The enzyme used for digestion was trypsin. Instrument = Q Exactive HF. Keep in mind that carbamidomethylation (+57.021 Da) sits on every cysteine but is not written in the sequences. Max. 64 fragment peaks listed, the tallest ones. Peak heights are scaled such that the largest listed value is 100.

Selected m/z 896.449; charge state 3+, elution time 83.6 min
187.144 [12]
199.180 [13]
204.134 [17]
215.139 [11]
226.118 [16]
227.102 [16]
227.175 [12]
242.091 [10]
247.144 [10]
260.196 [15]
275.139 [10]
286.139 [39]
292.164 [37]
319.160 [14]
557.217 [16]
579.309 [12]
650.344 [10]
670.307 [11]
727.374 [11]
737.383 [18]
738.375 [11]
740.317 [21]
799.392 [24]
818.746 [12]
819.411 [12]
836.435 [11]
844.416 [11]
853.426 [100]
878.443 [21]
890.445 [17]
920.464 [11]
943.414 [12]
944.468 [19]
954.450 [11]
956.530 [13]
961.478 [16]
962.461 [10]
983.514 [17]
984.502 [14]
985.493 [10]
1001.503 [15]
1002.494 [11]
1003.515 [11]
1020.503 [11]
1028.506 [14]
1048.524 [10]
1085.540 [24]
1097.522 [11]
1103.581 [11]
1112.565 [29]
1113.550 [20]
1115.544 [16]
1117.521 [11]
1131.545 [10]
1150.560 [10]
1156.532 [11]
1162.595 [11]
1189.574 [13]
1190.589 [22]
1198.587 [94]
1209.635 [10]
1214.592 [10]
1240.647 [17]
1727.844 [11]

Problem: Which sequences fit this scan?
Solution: {"YKPENSEISADNVKEFVSAFLDGK": "confident, 99%"}

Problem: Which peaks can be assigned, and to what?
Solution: 204.134: y2; 275.139: b2-NH3; 286.139: int(LDG); 292.164: b2; 319.160: y3; 557.217: int(PENSE); 579.309: y5; 650.344: y6; 727.374: y13++; 737.383: y7; 799.392: y22+++; 819.411: y8-NH3; 836.435: y8; 890.445: prec-H2O+++; 920.464: y17++; 961.478: b8; 983.514: y9; 1028.506: y19++; 1085.540: y20++; 1112.565: y10; 1189.574: y22-H2O++; 1198.587: y22++; 1240.647: y11